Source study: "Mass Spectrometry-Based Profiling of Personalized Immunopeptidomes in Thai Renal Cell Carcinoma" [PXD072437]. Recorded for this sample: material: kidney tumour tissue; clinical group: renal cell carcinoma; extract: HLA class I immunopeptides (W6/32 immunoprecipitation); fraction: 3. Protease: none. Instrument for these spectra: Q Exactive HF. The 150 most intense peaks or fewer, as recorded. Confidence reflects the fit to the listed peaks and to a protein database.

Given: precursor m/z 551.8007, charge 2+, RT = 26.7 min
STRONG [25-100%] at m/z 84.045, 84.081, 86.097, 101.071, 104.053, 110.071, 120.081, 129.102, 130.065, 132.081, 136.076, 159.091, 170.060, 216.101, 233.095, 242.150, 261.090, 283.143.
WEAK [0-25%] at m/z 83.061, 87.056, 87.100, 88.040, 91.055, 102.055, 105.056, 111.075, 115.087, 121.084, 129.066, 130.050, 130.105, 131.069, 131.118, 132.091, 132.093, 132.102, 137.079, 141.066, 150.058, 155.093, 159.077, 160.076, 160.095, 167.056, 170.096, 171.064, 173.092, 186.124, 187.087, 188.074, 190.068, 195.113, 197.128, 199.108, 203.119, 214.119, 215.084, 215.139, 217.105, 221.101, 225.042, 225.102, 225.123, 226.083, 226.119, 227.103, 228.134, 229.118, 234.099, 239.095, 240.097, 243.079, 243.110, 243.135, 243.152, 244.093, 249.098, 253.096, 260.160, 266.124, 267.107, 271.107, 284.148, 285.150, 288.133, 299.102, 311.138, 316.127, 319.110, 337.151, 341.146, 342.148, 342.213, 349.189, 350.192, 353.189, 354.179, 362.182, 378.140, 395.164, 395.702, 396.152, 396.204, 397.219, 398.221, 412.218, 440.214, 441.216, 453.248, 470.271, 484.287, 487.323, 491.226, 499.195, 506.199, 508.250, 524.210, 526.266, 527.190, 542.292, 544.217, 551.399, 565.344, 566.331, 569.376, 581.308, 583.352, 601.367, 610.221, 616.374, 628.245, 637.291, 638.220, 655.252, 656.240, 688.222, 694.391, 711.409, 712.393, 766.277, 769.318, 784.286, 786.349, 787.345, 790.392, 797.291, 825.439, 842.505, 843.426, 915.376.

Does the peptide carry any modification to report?
None to report.

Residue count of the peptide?
9 amino acid residues.

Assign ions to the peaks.
ion	m/z
y1	132.102
y2	260.160
y4	487.323
y5	601.367
y7	842.505
b2	261.090
y2-H2O	242.150
y2-NH3	243.135
y6-NH3	712.393
b2-H2O	243.079
a2	233.095
imm E-H2O	84.045
imm K-NH3	84.081
imm L/I	86.097
imm N	87.056
imm Q	101.071
imm E	102.055
imm M	104.053
imm L/I 13C	87.100
imm M 13C	105.056
a2 13C	234.099

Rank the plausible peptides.
MELQNKVQL (confidence 98%)